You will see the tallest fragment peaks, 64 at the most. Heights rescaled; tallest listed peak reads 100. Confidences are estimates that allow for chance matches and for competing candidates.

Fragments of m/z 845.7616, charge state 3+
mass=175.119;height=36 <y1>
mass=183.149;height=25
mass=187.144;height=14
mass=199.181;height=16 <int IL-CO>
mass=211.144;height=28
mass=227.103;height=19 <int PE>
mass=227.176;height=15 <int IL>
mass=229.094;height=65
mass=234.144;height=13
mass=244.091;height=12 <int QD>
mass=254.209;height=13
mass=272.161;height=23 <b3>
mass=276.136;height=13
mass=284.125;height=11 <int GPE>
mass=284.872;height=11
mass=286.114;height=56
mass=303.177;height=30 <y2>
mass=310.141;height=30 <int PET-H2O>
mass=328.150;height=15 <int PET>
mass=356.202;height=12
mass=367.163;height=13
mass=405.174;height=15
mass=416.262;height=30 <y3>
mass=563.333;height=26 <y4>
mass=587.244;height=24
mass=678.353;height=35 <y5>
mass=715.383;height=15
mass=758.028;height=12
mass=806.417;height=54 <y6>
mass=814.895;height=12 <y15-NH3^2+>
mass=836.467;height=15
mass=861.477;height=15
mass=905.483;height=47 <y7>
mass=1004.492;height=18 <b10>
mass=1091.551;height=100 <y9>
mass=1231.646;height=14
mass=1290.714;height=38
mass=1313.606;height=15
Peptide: TGILM[+15.9949]LNMGGPETLGEVQDFLQR, uncertain, 50%; alternatively TGILMLNM[+15.9949]GGPETLGEVQDFLQR, uncertain, 40%
The peaks do not settle the modification site.
Taxon: Mus musculus

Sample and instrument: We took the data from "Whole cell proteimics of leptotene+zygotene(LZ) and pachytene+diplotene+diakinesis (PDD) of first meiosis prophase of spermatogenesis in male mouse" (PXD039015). Material from Mus musculus was analysed. Proteins were cut into peptides with trypsin. These are HCD spectra acquired on Q Exactive Plus.